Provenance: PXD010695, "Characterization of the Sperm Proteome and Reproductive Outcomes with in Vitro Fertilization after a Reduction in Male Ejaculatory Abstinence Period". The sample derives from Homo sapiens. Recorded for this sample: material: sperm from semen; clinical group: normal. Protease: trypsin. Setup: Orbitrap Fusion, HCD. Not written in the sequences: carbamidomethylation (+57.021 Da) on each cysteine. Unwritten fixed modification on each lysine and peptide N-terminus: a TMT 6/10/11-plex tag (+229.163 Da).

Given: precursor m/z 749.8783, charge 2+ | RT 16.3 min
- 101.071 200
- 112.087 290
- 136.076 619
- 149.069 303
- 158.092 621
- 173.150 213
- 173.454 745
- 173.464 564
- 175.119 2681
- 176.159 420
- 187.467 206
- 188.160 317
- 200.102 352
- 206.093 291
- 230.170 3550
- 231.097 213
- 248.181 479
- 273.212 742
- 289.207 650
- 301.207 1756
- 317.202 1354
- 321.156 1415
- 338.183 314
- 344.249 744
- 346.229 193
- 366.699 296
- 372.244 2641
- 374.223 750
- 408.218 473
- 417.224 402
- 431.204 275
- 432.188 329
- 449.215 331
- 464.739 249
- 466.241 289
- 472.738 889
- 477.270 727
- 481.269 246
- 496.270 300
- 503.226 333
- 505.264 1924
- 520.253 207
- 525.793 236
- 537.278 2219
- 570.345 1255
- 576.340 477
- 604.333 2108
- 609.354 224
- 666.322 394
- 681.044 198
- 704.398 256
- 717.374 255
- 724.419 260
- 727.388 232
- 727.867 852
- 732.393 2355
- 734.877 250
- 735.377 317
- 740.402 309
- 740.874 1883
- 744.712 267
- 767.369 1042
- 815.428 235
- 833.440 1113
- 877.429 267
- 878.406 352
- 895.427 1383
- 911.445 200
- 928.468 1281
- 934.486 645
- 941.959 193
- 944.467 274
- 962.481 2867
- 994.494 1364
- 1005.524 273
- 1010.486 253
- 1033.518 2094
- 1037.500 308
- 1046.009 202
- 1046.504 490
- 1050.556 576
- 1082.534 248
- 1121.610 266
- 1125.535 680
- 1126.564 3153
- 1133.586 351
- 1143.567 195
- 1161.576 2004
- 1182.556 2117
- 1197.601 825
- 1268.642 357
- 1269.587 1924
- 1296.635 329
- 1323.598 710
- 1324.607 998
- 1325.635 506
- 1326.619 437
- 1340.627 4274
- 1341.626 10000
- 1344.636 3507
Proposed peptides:
1. SGMVQTEAQYR (confidence 99%)
Mods: only the fixed ones
Formula: C60[13C]4H104N17[15N]O21S
Monoisotopic mass: 1497.7449 Da
Error: -1.9 ppm
Share of listed intensity explained: 47%
Bonds covered: 10 of 10
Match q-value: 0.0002
Species: Homo sapiens
Observed mass: 1497.742 Da
Fragment assignments:
imm Q 101.07
imm R-NH3 112.09
imm Y 136.08
y1-NH3 158.09
y1 175.12
int AQ 200.10
whole tag 230.17
int TE 231.10
a1 289.21
b1 317.20
y2-NH3 321.16
y2 338.18
a2 346.23
b2 374.22
y3-NH3 449.22
y3 466.24
a3 477.27
b3 505.26
y4-NH3 520.25
y4 537.28
a4 576.34
b4 604.33
y5 666.32
a5 704.40
b5 732.39
prec-H2O++ 740.87
y6 767.37
b6-H2O 815.43
b6 833.44
y7-NH3 878.41
y7 895.43
a7 934.49
b7-H2O 944.47
b7 962.48
y8 994.49
a8 1005.52
b8 1033.52
y9 1125.54
a9 1133.59
b9-H2O 1143.57
b9 1161.58
y10 1182.56